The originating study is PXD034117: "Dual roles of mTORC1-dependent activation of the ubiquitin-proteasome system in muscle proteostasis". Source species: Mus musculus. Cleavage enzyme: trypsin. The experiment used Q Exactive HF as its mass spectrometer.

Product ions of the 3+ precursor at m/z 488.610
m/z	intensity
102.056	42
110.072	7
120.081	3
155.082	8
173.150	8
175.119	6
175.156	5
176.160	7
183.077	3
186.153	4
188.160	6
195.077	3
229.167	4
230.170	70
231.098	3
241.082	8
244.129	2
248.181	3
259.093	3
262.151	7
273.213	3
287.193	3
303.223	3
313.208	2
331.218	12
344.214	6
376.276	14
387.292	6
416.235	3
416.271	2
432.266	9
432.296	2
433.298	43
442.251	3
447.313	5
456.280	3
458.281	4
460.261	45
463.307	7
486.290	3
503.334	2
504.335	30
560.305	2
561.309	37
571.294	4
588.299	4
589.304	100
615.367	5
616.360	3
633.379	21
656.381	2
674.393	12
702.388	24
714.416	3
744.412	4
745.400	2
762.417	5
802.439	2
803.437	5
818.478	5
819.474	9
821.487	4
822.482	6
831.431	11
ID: (tmt)-TEELEQEK(tmt) (prob. 0.85)
Modifications: a TMT 6/10/11-plex tag on the N-terminus and a TMT 6/10/11-plex tag on K8; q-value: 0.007; Source protein: Retinal guanylyl cyclase 1 (Gucy2e, P52785); Position in protein: 842-849; Taxon: Mus musculus
Peak annotations: b3+ (589.304); cleaved tag (230.170); b2+ (460.261); immonium E (102.056); a3+ (561.309); b4+ (702.388); y3+ (633.379); y1+ (376.276); a4+ (674.393); b1+ (331.218); b5+ (831.431); a2+ (432.266); internal EE-H2O (241.082); a5+ (803.437); y4+ (762.417); y3-H2O+ (615.367); b3-H2O+ (571.294); y4-H2O+ (744.412); a1+ (303.223); internal EE-CO (231.098); internal EE (259.093); b2-H2O+ (442.251); y4-NH3+ (745.400)